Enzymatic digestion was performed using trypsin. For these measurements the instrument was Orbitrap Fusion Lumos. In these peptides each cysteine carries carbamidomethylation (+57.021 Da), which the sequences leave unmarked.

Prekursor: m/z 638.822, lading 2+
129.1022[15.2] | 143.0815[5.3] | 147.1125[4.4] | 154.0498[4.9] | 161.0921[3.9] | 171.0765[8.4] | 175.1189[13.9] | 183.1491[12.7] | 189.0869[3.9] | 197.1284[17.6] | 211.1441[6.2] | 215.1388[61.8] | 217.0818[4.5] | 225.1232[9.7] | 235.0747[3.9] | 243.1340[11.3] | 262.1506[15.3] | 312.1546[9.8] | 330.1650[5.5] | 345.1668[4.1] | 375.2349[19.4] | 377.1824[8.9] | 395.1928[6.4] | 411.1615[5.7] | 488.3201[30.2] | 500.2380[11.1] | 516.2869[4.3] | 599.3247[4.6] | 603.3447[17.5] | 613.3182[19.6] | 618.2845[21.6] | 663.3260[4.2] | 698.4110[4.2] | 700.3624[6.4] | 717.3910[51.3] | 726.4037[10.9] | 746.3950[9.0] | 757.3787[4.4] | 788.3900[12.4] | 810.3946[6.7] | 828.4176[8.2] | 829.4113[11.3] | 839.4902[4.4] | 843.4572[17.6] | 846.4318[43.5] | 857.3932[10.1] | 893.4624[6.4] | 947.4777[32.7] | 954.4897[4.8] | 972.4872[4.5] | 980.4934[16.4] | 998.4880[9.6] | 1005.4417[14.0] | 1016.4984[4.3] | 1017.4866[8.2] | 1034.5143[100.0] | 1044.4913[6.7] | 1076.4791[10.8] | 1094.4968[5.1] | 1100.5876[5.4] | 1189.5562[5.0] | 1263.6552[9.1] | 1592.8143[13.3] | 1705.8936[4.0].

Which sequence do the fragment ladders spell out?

The precursor is at m/z 638.822, its charge is 2+, and its neutral mass is 1275.629 Da.

y ladder (C-terminus first), start = water + proton (19.018):
y1 175.1189: +156.1011 = R
y2 262.1506: +87.0317 = S
y3 375.2349: +113.0843 = L/I
y4 488.3201: +113.0852 = L/I
y5 603.3447: +115.0246 = D
y6 717.3910: +114.0463 = N
y7 846.4318: +129.0408 = E
y8 947.4777: +101.0459 = T
y9 1034.5143: +87.0366 = S
From the last y ion to the whole peptide (MH+): 242.12 = a gap that may be E + L/I, or K + N (this step gives no order)

Series: b; read from: N-terminus; start: a proton (1.007):
b2 243.1340: +242.1267 = a gap that may be E + L/I, or K + N (this step gives no order)
b3 330.1650: +87.0310 = S

Combined: (242.1267 Da)STENDLLSR. These steps give only the mass of each gap. Read L as L or I.

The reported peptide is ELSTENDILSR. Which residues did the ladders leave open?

242.1267 = EL (calculated 242.127)
The whole peptide comes to 1275.631 Da, against 1275.629 measured.

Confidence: 0.99
Peak labels: [(161.0921, "int ST-CO"), (171.0765, "int ST-H2O"), (175.1189, "y1"), (189.0869, "int ST"), (215.1388, "a2"), (225.1232, "b2-H2O"), (243.1340, "b2"), (262.1506, "y2"), (312.1546, "b3-H2O"), (330.1650, "b3"), (375.2349, "y3"), (488.3201, "y4"), (603.3447, "y5"), (700.3624, "y6-NH3"), (717.3910, "y6"), (828.4176, "y7-H2O"), (829.4113, "y7-NH3"), (846.4318, "y7"), (947.4777, "y8"), (1016.4984, "y9-H2O"), (1017.4866, "y9-NH3"), (1034.5143, "y9")]
Looks chimeric with: HPQHLILAGCGLGEEAGR, 3+, precursor 638.99. Ions: b4 500.2380, b5 613.3182, y6 618.2845, b6 726.4037, y8 788.3900, b7 839.4902, y10 1005.4417, y11 1076.4791, y12 1189.5562